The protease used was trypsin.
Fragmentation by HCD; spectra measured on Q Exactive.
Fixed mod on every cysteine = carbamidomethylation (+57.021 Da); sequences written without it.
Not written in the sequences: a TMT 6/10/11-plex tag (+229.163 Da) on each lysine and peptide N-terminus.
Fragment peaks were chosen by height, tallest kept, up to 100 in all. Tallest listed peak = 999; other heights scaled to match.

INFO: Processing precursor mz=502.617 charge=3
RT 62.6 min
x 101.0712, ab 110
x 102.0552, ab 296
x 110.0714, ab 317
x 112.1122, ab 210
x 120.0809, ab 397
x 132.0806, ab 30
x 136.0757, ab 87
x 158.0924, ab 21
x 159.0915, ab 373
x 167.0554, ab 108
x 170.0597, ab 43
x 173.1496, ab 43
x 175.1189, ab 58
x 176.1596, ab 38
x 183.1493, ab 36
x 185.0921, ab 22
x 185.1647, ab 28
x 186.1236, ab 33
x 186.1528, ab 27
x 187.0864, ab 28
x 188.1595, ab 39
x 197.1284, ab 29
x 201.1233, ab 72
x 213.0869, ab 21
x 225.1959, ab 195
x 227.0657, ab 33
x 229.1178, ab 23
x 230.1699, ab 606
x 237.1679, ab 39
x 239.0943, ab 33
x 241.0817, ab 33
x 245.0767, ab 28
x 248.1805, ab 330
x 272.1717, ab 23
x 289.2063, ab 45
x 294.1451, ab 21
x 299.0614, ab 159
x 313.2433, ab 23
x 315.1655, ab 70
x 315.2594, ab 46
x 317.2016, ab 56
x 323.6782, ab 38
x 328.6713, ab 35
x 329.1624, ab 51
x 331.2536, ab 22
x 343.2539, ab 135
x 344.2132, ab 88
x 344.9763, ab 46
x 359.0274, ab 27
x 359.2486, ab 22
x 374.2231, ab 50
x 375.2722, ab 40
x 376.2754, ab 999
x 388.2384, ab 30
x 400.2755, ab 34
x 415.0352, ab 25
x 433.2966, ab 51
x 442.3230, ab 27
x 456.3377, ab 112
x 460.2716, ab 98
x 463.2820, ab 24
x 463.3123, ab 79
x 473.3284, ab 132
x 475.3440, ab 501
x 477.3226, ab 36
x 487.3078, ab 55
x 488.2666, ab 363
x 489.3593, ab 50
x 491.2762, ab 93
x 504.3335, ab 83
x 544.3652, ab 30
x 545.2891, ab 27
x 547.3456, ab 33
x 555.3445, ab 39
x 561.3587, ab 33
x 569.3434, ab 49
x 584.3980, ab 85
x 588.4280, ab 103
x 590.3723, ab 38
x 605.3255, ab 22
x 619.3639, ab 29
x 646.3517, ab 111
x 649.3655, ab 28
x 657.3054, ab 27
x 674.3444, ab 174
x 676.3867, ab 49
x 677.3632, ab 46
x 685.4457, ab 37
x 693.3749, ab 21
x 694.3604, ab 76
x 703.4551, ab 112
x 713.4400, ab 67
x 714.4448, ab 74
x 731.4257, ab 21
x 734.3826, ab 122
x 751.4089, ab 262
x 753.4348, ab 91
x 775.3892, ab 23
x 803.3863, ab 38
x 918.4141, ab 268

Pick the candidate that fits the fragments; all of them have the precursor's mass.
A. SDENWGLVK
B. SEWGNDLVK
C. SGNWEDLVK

C, sequence SGNWEDLVK.

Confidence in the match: 99%
Fragment ions: imm. E (102.0552) | imm. W (159.0915) | whole tag (230.1699) | a1 (289.2063) | b1 (317.2016) | y1-NH3 (359.2486) | b2 (374.2231) | y1 (376.2754) | a3 (460.2716) | y2 (475.3440) | b3 (488.2666) | y3 (588.4280) | a4 (646.3517) | b4 (674.3444) | y4-H2O (685.4457) | y4 (703.4551) | a5 (775.3892) | b5 (803.3863) | b6 (918.4141)